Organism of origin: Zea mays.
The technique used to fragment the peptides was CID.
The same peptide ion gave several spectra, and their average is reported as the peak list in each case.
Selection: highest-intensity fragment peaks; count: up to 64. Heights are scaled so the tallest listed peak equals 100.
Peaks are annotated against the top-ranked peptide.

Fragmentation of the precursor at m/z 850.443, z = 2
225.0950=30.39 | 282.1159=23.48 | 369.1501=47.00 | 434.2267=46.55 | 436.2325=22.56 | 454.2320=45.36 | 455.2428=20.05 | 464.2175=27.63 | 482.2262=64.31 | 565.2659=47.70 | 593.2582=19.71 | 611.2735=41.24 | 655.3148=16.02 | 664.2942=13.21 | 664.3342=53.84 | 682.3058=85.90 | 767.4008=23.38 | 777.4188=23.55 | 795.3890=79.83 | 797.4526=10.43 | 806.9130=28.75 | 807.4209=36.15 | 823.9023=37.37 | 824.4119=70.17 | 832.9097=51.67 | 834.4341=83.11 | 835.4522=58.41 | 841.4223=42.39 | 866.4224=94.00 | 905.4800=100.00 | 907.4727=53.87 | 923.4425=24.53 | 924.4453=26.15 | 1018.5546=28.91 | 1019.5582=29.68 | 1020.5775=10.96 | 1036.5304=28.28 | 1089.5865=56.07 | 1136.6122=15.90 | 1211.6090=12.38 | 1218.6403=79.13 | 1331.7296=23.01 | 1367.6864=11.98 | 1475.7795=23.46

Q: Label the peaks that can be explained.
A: 905.48 y_9 | 866.42 b_9 | 682.31 b_7 | 834.43 y_8 | 795.39 b_8 | 1218.64 y_12 | 482.23 b_5 | 1089.59 y_11 | 664.33 y_6 | 565.27 y_5 | 369.15 b_4 | 434.23 y_4 | 454.23 a_5 | 841.42 precursor-H2O^2 | 611.27 b_6 | 807.42 y_16^2 M+1 | 225.10 b_2 | 1019.56 y_10 M+1 | 1018.55 y_10 | 806.91 y_16^2 | 1036.53 b_11 | 464.22 b_5-H2O | 924.45 b_10 M+1 | 923.44 b_10 | 777.42 y_7 | 282.12 b_3 | 1475.78 y_15 | 767.40 a_8 | 1331.73 y_13 | 455.24 a_5 M+1 | 593.26 b_6-H2O | 664.29 b_7-H2O | 1367.69 b_14 | 1020.58 y_10 M+2

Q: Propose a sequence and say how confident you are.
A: SHGSIEALAGLVMTSAR
ID confidence: high, 99%

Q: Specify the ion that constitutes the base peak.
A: m/z 905.4800, ion y_9, the last 9 residues (AGLVMTSAR), charge 1+.